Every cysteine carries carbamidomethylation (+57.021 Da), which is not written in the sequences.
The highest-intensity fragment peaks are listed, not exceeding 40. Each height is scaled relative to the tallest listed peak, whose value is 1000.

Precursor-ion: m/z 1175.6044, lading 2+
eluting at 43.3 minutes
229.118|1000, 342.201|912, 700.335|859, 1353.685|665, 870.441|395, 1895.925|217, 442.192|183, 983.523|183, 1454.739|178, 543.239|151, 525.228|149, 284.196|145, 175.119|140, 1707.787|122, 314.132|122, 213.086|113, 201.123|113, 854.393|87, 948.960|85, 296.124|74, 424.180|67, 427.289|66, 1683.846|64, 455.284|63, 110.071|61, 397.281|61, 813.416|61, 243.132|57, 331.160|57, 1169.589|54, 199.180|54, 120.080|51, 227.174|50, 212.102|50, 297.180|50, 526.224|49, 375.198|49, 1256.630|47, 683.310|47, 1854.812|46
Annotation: b2 = 229.118; b3 = 342.201; y6 = 700.335; y12 = 1353.685; y8 = 870.441; y17 = 1895.925; internal PDTQ = 442.192; y9 = 983.523; y13 = 1454.739; internal PDTQT = 543.239; internal LGL = 284.196; y1 = 175.119; internal PDT = 314.132; internal PD = 213.086; a2 = 201.123; internal PDT-H2O = 296.124; a4 = 427.289; y15 = 1683.846; b4 = 455.284; y7 = 813.416; internal EL = 243.132; internal TQT = 331.160; internal LL-CO = 199.180; internal LL = 227.174; internal PN = 212.102; internal PNNAE = 526.224; y3 = 375.198; y11 = 1256.630; y6-NH3 = 683.310
Plausible peptides: {"VELLPDTQTPSWLGLPNNAER": "99%"}
Modified residues: none
Calculated monoisotopic mass: 2349.1965 Da
Error: -0.9 ppm
Intensity explained: 88%
From protein: Cytoplasmic dynein 1 heavy chain 1 (DYNC1H1, Q14204)
Residues: 4309-4329
Organism: Homo sapiens

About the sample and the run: Sample origin: Homo sapiens. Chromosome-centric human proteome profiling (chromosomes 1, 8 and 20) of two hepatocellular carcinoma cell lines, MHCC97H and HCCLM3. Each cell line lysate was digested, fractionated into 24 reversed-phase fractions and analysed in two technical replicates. Recorded for this sample: run type: fraction series; strain: MHCC97H; material: cells; health: hepatocellular carcinoma; method: Q Exactive, data-dependent LC-MS/MS. Peptides were fragmented with HCD.